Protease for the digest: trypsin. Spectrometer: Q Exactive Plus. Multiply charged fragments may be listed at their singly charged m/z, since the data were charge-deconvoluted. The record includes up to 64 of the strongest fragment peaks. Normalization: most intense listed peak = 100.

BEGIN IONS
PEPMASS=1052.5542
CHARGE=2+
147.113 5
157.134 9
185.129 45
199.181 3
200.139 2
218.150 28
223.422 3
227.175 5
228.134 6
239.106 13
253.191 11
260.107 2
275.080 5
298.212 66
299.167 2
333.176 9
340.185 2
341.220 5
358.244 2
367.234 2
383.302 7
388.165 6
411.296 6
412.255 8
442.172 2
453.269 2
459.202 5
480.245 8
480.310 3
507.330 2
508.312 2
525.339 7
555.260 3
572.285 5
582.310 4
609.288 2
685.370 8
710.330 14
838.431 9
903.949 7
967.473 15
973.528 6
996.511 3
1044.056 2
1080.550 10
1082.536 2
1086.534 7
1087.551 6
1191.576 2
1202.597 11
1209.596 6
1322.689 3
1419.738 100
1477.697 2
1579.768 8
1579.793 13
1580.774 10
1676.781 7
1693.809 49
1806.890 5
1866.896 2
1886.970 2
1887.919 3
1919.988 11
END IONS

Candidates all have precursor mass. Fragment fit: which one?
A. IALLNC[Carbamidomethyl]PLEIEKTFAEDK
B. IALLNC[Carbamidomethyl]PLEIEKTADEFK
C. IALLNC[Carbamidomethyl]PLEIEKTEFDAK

IALLNC[Carbamidomethyl]PLEIEKTEFDAK, option C.

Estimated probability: 0.99
Identified fragments:
147.113  y(1)
218.150  y(2)
333.176  y(3)
480.245  y(4)
609.288  y(5)
710.330  y(6)
838.431  y(7)
967.473  y(8)
1080.550  y(9)
1209.596  y(10)
1322.689  y(11)
1419.738  y(12)
1579.768  y(13)
1693.809  y(14)
1806.890  y(15)
903.949  y(15)^2
1919.988  y(16)
185.129  b(2)
298.212  b(3)
411.296  b(4)
525.339  b(5)
685.370  b(6)
1886.970  b(16)
200.139  y(2)-H2O
1676.781  y(14)-NH3
507.330  b(5)-H2O
508.312  b(5)-NH3
157.134  a(2)
383.302  a(4)
199.181  int LL-CO
227.175  int LL
228.134  int LN
275.080  int NC[Carbamidomethyl]
340.185  int PLE
341.220  int LLN
388.165  int LNC[Carbamidomethyl]
412.255  int ALLN
453.269  int PLEI
582.310  int PLEIE
1580.774  y(13) 13C